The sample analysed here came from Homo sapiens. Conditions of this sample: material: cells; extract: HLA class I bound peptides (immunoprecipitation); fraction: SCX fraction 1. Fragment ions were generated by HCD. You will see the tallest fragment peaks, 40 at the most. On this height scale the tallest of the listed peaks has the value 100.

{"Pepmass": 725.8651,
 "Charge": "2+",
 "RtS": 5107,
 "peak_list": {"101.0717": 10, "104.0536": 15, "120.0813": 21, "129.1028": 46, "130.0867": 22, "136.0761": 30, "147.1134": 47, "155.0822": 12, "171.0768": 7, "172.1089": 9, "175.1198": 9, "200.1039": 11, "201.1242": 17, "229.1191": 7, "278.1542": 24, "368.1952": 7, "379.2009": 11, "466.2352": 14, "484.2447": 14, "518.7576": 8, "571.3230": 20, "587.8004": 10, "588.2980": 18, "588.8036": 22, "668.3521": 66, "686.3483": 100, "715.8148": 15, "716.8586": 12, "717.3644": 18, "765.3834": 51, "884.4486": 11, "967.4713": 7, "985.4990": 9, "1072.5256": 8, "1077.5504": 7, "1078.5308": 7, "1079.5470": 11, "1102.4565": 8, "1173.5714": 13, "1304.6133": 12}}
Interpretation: DLRVSDPTTSTMK
Reliability: secure, 99%
Modifications: none; Molecular formula: C59H103N17O23S; Precursor mass error: +1.6 ppm; Bond coverage: 9 of 12; Organism: Homo sapiens; Observed mass: 1449.716 Da; Order taken from the database: R3-S5, P7-T8
Identified fragments: 104.0536 [immonium M] | 129.1028 [y1-H2O] | 130.0867 [y1-NH3] | 147.1134 [y1] | 201.1242 [a2] | 229.1191 [b2] | 278.1542 [y2] | 368.1952 [b3-NH3] | 379.2009 [y3] | 466.2352 [y4] | 484.2447 [b9-H2O++] | 571.3230 [b5] | 668.3521 [y12++] | 686.3483 [b6] | 716.8586 [prec-H2O++] | 717.3644 [prec-H2O++ isotope] | 765.3834 [y7] | 884.4486 [b8] | 985.4990 [b9] | 1072.5256 [b10] | 1173.5714 [b11] | 1304.6133 [b12]